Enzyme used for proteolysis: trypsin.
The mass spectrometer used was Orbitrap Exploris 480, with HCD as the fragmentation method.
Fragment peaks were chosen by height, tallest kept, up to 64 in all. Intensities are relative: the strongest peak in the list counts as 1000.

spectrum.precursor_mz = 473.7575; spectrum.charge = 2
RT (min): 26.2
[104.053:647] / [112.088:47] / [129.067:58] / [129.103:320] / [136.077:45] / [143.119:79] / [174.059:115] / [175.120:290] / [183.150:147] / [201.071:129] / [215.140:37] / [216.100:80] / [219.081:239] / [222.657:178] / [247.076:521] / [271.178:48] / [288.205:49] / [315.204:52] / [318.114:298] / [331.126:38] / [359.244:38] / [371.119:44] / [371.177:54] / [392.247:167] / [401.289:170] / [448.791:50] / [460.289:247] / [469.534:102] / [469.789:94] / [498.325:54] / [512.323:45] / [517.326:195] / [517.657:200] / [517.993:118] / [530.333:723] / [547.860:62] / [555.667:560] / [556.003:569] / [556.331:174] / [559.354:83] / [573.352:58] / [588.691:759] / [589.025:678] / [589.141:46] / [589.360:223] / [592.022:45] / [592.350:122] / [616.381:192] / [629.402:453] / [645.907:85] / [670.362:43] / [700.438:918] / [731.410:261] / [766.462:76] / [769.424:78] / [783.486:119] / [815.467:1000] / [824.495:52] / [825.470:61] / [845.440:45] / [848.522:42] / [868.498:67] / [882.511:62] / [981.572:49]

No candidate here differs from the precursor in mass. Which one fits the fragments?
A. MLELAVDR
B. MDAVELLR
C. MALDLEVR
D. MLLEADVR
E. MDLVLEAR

Select B (MDAVELLR). Matched b and y ions per candidate: 2 for A, 10 for B, 2 for C, 2 for D and 4 for E.

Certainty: confident
Fragment ions:
ion	m/z
y(1) +R	175.120
y(2) +L	288.205
y(3) +L	401.289
y(4) +E	530.333
y(5) +V	629.402
y(5)++	315.204
y(6) +A	700.438
y(7) +D	815.467
b(2) +MD	247.076
b(3) +A	318.114
y(2)-NH3	271.178
y(4)-H2O	512.323
a(2)	219.081
imm. M	104.053
imm. R-NH3	112.088